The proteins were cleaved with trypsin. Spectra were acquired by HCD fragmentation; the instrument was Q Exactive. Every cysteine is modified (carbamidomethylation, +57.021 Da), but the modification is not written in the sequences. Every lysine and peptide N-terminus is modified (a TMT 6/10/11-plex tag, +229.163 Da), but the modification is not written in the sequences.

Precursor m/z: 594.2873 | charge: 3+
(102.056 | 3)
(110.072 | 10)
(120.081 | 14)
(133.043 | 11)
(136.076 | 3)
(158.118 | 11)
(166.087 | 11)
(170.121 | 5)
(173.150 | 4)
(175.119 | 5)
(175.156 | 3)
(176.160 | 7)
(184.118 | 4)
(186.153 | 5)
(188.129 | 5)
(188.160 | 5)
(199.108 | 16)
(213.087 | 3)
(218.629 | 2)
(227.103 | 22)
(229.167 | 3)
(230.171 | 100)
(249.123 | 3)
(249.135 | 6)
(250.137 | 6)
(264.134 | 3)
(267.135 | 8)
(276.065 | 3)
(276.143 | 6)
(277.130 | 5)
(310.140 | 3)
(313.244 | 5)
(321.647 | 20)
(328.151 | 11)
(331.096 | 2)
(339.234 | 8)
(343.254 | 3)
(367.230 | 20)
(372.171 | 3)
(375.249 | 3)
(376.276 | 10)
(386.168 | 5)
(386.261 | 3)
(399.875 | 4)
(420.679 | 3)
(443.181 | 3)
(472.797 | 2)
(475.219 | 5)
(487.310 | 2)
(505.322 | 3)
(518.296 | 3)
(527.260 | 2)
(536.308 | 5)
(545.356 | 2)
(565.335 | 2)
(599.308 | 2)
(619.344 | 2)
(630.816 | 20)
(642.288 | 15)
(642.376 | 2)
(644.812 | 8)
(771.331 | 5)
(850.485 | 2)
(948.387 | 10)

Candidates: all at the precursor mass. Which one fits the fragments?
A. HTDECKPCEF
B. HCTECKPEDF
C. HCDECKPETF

Final answer: C, HCDECKPETF.

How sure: near certain
Identified fragments: Imm-E = 102.06, Imm-H = 110.07, Imm-F = 120.08, Imm-C(cam) = 133.04, y1+ = 166.09, b1++ = 184.12, cleaved tag = 230.17, y2-H2O+ = 249.12, b2++ = 264.13, y2+ = 267.14, int(PET-H2O) = 310.14, b3++ = 321.65, int(PET) = 328.15, a1+ = 339.23, b1+ = 367.23, b4++ = 386.17, y4-H2O+ = 475.22, b2+ = 527.26, b3+ = 642.29, b6++ = 644.81, b4+ = 771.33, y5+ = 850.49